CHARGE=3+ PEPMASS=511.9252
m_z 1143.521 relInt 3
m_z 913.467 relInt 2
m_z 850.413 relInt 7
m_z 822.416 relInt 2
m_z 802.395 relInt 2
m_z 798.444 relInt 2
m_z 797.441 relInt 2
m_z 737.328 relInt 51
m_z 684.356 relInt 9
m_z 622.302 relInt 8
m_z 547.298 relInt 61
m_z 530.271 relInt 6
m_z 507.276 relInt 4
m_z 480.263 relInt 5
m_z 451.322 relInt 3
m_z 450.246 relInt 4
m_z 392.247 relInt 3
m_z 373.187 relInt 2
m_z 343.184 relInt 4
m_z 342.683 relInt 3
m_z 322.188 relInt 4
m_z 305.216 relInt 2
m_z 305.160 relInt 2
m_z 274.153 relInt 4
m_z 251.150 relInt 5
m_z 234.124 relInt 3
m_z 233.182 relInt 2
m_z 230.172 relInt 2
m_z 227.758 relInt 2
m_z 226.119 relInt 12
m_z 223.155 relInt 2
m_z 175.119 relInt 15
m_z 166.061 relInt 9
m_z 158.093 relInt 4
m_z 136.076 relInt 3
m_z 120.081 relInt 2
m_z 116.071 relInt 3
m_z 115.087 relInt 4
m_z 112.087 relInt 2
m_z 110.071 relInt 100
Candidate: (tmtpro)-SDDDIHPQFR
Confidence in the match: 0.99
PTMs: a TMTpro tag on the N-terminus
Formula: C60[13C]7H101N17[15N]2O22
Calculated mass: 1532.7544 Da
Precursor mass error: -0.4 ppm
Explained intensity: 87%
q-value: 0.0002
Protein match: Protein N-terminal glutamine amidohydrolase (NTAQ1, Q96HA8)
Residues: 118-127
Observed mass: 1532.754 Da
Order not shown by the fragments: none
Annotated peaks:
110.07	imm(H)
547.30	y4
737.33	b4
175.12	y1
226.12	int PQ
684.36	y5
622.30	b3
850.41	b5
530.27	y4-NH3
251.15	int IH
450.25	y3
322.19	y2
158.09	y1-NH3
274.15	y4++
507.28	b2
342.68	y5++
392.25	b1
305.16	y2-NH3
373.19	int PQF
112.09	imm(R-NH3)
223.16	int IH-CO
822.42	a5
120.08	imm(F)
797.44	y6
305.22	whole tag

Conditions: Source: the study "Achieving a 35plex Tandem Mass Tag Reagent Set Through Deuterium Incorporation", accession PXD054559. Derived from Homo sapiens. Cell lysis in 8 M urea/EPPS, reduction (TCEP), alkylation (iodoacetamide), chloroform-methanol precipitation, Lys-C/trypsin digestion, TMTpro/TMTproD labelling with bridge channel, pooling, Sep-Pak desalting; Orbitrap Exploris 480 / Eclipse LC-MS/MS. Experimental condition: material: cells. Proteins were subjected to digestion with trypsin. Fragmentation: HCD.